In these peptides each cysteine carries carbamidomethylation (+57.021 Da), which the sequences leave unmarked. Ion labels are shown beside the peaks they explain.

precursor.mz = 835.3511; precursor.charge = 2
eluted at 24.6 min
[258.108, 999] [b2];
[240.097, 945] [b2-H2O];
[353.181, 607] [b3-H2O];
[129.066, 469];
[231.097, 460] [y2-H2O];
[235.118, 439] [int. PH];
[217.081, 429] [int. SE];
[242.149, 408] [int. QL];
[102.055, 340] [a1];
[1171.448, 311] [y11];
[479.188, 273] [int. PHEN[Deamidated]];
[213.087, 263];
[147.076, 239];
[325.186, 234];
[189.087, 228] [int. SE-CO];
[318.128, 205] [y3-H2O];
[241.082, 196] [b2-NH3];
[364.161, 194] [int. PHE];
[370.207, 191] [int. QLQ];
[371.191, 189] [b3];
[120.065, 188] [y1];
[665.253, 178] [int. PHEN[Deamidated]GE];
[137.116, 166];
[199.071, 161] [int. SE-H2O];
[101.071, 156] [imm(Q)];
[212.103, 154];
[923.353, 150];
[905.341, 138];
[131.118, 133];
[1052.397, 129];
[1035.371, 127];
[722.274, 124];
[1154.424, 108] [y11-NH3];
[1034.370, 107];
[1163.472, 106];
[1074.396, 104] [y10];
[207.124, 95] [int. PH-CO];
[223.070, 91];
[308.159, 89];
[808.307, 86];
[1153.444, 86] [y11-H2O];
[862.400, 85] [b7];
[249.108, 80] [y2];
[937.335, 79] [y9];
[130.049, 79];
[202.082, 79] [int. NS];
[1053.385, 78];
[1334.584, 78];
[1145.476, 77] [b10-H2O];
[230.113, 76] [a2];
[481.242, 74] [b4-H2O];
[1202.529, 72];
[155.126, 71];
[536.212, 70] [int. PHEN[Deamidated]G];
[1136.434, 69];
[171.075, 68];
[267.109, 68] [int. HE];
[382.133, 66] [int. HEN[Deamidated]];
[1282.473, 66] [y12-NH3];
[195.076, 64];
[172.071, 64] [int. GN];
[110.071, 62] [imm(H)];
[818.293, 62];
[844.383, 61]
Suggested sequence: EQLQPHEN[Deamidated]GEGNSET - 85%; or EQLQPHENGEGN[Deamidated]SET - 15%
Mods: deamidation on N8 | Formula: C66H100N20O31 | Mass error: +0.8 ppm | Share of listed intensity explained: 71% | Taxon: Homo sapiens | Precursor neutral mass: 1668.688 Da | Stretches of unproven order: E1-Q2, N8-S13

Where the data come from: The sample material stems from Homo sapiens. Note that fragmentation was by HCD.